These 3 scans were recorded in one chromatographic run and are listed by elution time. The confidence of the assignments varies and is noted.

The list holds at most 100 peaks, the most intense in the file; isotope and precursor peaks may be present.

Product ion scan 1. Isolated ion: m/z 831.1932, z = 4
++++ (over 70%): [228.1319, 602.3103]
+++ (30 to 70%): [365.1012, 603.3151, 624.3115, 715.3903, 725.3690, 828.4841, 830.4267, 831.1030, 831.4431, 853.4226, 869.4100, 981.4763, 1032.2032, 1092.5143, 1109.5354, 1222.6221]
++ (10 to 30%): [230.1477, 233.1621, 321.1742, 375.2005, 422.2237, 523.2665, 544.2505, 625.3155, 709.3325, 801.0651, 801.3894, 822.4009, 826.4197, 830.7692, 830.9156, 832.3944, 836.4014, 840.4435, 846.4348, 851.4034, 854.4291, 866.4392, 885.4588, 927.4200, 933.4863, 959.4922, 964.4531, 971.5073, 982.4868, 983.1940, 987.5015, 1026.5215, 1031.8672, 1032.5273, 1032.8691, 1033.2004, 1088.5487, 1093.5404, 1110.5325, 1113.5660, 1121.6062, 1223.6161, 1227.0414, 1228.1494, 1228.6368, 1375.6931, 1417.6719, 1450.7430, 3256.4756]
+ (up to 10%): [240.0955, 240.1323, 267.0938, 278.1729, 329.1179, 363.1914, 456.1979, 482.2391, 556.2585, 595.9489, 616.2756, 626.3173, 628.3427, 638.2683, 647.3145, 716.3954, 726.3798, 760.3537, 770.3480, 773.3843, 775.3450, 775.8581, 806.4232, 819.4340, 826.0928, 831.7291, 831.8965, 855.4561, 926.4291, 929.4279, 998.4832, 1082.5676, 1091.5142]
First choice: VQFLEQQNKVLETKWN[Deamidated]LLQQQTTTTSSK (prob. 0.55); or VQFLEQQNKVLETKWNLLQQQTTTTSSK via the M+1 peak (prob. 0.40)
Either deamidation, or the instrument picked a heavier isotope.
Protein: Keratin, type II cytoskeletal 4 (KRT4, P19013); Taxon: Homo sapiens; Neutral mass: 3320.744 Da
What each peak is (top candidate):
321.1742	y3
422.2237	y4
523.2665	y5
624.3115	y6
725.3690	y7
363.1914	y7(2+)
853.4226	y8
981.4763	y9
1109.5354	y10
1222.6221	y11
1450.7430	y13
933.4863	y16(2+)
983.1940	y25(3+)
1032.2032	y26(3+)
806.4232	y27(4+)
228.1319	b2
375.2005	b3
987.5015	b8
836.4014	y8-17
964.4531	y9-17
482.2391	y9-18(2+)
1091.5142	y10-18
1092.5143	y10-17
959.4922	a8
625.3155	y6 isotope
626.3173	y6 2nd isotope
854.4291	y8 isotope
982.4868	y9 isotope
1110.5325	y10 isotope
1223.6161	y11 isotope

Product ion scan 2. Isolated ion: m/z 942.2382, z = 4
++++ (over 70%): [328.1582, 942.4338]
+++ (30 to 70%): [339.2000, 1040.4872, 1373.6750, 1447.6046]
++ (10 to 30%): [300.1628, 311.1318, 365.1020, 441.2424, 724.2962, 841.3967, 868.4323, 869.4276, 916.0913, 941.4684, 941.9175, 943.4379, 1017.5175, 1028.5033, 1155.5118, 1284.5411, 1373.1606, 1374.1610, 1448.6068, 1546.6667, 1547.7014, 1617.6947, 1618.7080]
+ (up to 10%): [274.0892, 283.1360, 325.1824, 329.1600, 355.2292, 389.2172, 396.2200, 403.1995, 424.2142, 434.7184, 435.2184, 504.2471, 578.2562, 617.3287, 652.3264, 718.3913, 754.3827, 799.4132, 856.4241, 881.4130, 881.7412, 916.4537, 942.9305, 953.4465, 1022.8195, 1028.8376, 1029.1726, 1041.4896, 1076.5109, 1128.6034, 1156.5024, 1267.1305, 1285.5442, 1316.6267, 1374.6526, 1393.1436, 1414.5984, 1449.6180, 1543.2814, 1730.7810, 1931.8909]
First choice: NNVILQPLQPDTPYKITVIAVYEDGDGGHLTGNGR via the M+1 peak (prob. 0.90)
Formula: C166H262N46O54; Monoisotopic mass: 3763.9170 Da; Protein: Collagen alpha-1(XII) chain (COL12A1, Q99715); Taxon: Homo sapiens; Neutral mass: 3764.924 Da (M+1 peak)
What each peak is:
403.1995	y4
504.2471	y5
617.3287	y6
754.3827	y7
868.4323	y9
434.7184	y9(2+)
1040.4872	y11
1155.5118	y12
578.2562	y12(2+)
1284.5411	y13
1447.6046	y14
724.2962	y14(2+)
1546.6667	y15
1617.6947	y16
1730.7810	y17
1267.1305	y24(2+)
1373.1606	y26(2+)
1028.5033	y29(3+)
328.1582	b3
441.2424	b4
311.1318	b3-17
424.2142	b4-17
300.1628	a3
339.2000	int LQP
355.2292	int ILQ
389.2172	int PYK
652.3264	int PLQPDT
329.1600	b3 isotope
435.2184	y9(2+) isotope
1028.8376	y29(3+) isotope
1029.1726	y29(3+) 2nd isotope
1041.4896	y11 isotope
1285.5442	y13 isotope
1448.6068	y14 isotope
1449.6180	y14 2nd isotope
1618.7080	y16 isotope

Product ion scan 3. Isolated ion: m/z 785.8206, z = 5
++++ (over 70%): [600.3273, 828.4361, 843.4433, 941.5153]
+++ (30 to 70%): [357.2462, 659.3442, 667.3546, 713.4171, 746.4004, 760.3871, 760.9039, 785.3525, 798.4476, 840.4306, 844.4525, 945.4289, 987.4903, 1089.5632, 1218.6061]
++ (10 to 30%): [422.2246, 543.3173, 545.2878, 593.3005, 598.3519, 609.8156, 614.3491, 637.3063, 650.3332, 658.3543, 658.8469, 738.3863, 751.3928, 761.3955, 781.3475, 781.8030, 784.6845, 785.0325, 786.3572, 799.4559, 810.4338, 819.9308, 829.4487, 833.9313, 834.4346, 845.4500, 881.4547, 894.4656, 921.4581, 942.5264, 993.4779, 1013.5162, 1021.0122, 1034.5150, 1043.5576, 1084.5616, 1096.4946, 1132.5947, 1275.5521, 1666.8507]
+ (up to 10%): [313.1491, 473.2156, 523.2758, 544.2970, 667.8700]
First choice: AILDKLHNLNSNWFPAGSKPFIYQEVIDLGGEPIK via the M+1 peak (prob. 0.60); or anything else (prob. 0.40)
Neutral mass: 3924.067 Da (M+1 peak)
What each peak is:
357.2462	y3
543.3173	y5
600.3273	y6
713.4171	y7
828.4361	y8
941.5153	y9
667.3546	b12(2+)
760.3871	b13(2+)
1666.8507	b14
833.9313	b14(2+)
810.4338	y8-18
658.3543	b12-18(2+)
658.8469	b12-17(2+)
751.3928	b13-18(2+)
313.1491	int PAGS
659.3442	b12-17(2+) isotope
834.4346	b14(2+) isotope
942.5264	y9 isotope

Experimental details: Origin (species): Homo sapiens. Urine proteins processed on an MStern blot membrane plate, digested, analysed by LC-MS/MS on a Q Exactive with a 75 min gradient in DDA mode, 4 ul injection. The sample: material: urine; method: MStern blot, Q Exactive, 75 min gradient, DDA. The digest was prepared with trypsin. The peptide ions were fragmented by HCD.